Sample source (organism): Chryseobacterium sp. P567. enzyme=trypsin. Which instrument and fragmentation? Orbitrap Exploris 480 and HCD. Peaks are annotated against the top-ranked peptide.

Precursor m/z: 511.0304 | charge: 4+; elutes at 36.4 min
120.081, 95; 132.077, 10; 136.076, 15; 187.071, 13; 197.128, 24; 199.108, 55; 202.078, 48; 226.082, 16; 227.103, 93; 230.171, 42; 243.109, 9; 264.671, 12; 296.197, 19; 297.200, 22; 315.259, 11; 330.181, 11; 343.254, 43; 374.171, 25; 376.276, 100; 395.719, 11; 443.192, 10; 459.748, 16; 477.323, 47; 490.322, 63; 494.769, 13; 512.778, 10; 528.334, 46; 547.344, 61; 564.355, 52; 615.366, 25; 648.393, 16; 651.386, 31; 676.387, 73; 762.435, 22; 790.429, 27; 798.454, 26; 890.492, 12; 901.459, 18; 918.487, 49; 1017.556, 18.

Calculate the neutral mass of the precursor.
2040.092 Da, found by subtracting 1.00728 from the m/z and multiplying the difference by 4.

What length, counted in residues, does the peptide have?
14 residues.

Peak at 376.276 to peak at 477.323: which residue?
For a gap of 101.047, the match is threonine (T), with residue mass 101.048.

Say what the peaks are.
376.28 = y_1, 477.32 = y_2, 564.36 = y_3, 651.39 = y_4, 798.45 = y_5, 512.78 = y_7^2, 343.25 = b_1, 490.32 = b_2, 547.34 = b_3, 676.39 = b_4, 790.43 = b_5, 918.49 = b_6, 1017.56 = b_7, 901.46 = b_6-NH3, 315.26 = a_1, 648.39 = a_4, 762.44 = a_5, 890.49 = a_6, 187.07 = internal-GE, 197.13 = internal-VP, 199.11 = internal-PE-CO, 227.10 = internal-PE, 243.11 = internal-NQ, 374.17 = internal-PEF, 120.08 = Imm-F, 230.17 = cleaved tag

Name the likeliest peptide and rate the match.
  [TMT6plex]-IFGENQVPEFSSTK[TMT6plex] [99%]

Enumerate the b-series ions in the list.
b1, b2, b3, b4, b5, b6 and b7.

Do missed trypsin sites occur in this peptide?
No, none.

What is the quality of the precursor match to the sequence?
The m/z should be 511.0306 in theory, so the error is -0.4 ppm.